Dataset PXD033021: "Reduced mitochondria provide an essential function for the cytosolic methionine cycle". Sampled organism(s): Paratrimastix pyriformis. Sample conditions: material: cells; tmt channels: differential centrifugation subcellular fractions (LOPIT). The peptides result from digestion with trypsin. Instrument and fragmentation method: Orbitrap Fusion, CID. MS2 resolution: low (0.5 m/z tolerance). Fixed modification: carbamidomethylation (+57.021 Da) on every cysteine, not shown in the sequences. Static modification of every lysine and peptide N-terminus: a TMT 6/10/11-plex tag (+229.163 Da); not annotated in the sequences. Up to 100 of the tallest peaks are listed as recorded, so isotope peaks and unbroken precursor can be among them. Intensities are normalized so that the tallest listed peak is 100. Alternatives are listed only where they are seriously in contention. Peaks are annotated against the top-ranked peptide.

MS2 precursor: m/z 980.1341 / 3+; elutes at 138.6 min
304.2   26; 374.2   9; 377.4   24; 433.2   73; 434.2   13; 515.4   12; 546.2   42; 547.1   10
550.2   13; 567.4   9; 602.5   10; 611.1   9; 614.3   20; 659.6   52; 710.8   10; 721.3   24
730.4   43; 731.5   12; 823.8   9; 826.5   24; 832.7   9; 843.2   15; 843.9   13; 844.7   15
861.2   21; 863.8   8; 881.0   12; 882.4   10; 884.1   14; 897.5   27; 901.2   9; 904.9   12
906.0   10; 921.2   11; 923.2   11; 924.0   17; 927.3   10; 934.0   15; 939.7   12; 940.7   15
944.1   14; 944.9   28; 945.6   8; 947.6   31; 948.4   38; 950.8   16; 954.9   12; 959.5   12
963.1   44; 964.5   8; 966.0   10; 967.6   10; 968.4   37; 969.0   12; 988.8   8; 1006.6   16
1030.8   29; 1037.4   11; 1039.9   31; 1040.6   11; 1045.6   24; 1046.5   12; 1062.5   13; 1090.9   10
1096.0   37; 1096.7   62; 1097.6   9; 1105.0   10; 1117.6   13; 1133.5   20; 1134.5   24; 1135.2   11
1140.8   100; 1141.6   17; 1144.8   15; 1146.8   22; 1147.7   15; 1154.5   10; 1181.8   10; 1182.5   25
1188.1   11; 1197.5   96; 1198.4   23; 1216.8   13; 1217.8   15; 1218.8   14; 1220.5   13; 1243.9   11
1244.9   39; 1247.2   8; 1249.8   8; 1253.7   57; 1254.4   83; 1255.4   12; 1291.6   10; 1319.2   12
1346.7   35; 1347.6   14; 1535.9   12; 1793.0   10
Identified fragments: 1140.8 = b(20)++; 1197.5 = b(21)++; 433.2 = y(3); 1253.7 = b(22)++; 659.6 = y(5); 730.4 = y(6); 546.2 = y(4); 1244.9 = b(22)-H2O++; 1096.0 = b(19)-H2O++; 1346.7 = y(12); 947.6 = b(16)++ or b(6); 304.2 = y(2); 826.5 = y(7)-NH3; 721.3 = b(4); 1045.6 = y(9); 1146.8 = y(10); 1133.5 = b(8); 1217.8 = y(11); 1147.7 = y(10) M+1; 1347.6 = y(12) M+1; 1220.5 = b(9); 434.2 = y(3) M+1; 1062.5 = b(7); 731.5 = y(6) M+1; 1046.5 = y(9) M+1; 1105.0 = b(19)++; 547.1 = y(4) M+1; 1291.6 = b(10)
Sequence: FPSCPEDASAEDGEATTTLALLEER
Posterior probability: 0.99
Modified residues: only the fixed ones; Formula: C121[13C]4H197N30[15N]O48S; Monoisotopic mass: 2937.3753 Da; Protein: Dynein heavy chain 6 (PAPYR_5075, A0ABQ8UIG7); Protein positions: 613-637; Taxon: Paratrimastix pyriformis; Measured neutral mass: 2937.380 Da